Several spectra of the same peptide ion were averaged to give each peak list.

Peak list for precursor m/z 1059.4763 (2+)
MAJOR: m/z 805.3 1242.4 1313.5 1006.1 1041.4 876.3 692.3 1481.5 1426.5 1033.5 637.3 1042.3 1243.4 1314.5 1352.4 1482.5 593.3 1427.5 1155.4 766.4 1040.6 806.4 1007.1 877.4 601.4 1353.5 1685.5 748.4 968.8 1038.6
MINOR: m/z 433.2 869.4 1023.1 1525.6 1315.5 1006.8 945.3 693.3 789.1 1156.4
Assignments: 637.3 [y5+], 766.4 [y6+], 1041.4 [y8+], 1155.4 [y9+], 1242.4 [y10+], 1313.5 [y11+], 1426.5 [y12+], 1525.6 [y13+], 1685.5 [y14+], 968.8 [y16++], 433.2 [b4+], 593.3 [b5+], 692.3 [b6+], 805.3 [b7+], 876.3 [b8+], 1352.4 [b12+], 1481.5 [b13+], 748.4 [y6-H2O+], 945.3 [b9-H2O+], 693.3 [b6+ M+1], 806.4 [b7+ M+1], 877.4 [b8+ M+1], 1042.3 [y8+ M+1], 1156.4 [y9+ M+1], 1243.4 [y10+ M+1], 1314.5 [y11+ M+1], 1353.5 [b12+ M+1], 1427.5 [y12+ M+1], 1482.5 [b13+ M+1]
Plausible peptides:
1. Q[-17.0265]AHLC[+57.0215]VLASNC[+57.0215]DEPMYVK (prob. 99%)
Share of listed intensity explained: 78%; Cleavages seen: 10 of 17; From protein: Small ribosomal subunit protein eS12 (Rps12, P63324); Species: Rattus norvegicus; Order not fixed by the main ion series: Q1-A2, H3-L4, C11-D12, P14-K18

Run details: Organism(s): Rattus norvegicus. Precursor fragmentation: CID. Expect fragment mass errors of up to 0.5 m/z.